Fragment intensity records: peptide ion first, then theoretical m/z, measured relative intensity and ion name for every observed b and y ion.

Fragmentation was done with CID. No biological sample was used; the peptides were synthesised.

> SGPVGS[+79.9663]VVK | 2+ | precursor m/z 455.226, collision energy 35
147.11 6 y1
242.11 4 b3
246.18 2 y2
334.67 35 y6(2+)
341.18 9 b4
345.25 1 y3
383.20 100 y7(2+)
398.20 22 b5
411.71 5 y8(2+)
512.25 2 y4
569.27 22 y5
664.27 1 b7
668.34 5 y6
763.34 8 b8
765.39 4 y7

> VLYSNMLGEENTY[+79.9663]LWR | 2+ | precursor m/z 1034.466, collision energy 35
361.20 5 y2
474.28 11 y3
577.30 1 b5
680.80 3 y10(2+)
708.34 9 b6
717.31 13 y4
746.32 2 y11(2+)
803.34 7 y12(2+)
818.36 13 y5
821.42 13 b7
846.86 6 y13(2+)
878.44 2 b8
928.39 18 y14(2+)
932.40 20 y6
984.93 10 y15(2+)
1007.49 17 b9
1061.45 15 y7
1136.53 8 b10
1190.49 11 y8
1247.51 100 y9
1250.57 5 b11
1351.62 4 b12
1360.59 36 y10
1491.63 11 y11
1594.65 6 b13
1605.68 5 y12
1692.71 5 y13
1707.73 6 b14
1855.77 2 y14
1893.81 4 b15

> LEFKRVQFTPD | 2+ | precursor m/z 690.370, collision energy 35
231.10 32 y2
243.13 6 b2
332.15 7 y3
337.70 2 b5(2+)
387.24 2 b6(2+)
390.20 2 b3
431.72 5 y7(2+)
451.27 4 b7(2+)
479.21 2 y4
518.30 13 b4
524.80 10 b8(2+)
569.31 30 y9(2+)
575.32 82 b9(2+)
607.27 5 y5
623.85 100 b10(2+)
633.83 48 y10(2+)
674.40 11 b5
706.34 29 y6
773.47 7 b6
862.44 10 y7
901.53 15 b7
990.54 5 y8
1048.59 15 b8
1137.61 5 y9
1149.64 44 b9

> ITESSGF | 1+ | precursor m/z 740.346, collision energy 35
215.14 3 b2
223.11 9 y2
310.14 23 y3
344.18 18 b3
397.17 45 y4
431.21 89 b4
518.25 61 b5
526.21 77 y5
575.27 100 b6
627.26 38 y6

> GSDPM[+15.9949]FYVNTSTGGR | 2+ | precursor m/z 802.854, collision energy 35
289.16 3 y3
390.21 7 y4
477.24 11 y5
504.18 5 b5
578.29 13 y6
624.79 2 y11(2+)
651.24 20 b6
673.31 100 y12(2+)
692.33 40 y7
730.83 15 y13(2+)
774.34 1 y14(2+)
791.40 31 y8
814.31 15 b7
913.38 30 b8
954.46 38 y9
1027.42 8 b9
1101.53 16 y10
1128.47 6 b10
1215.50 3 b11
1248.57 1 y11
1316.55 3 b12
1345.62 2 y12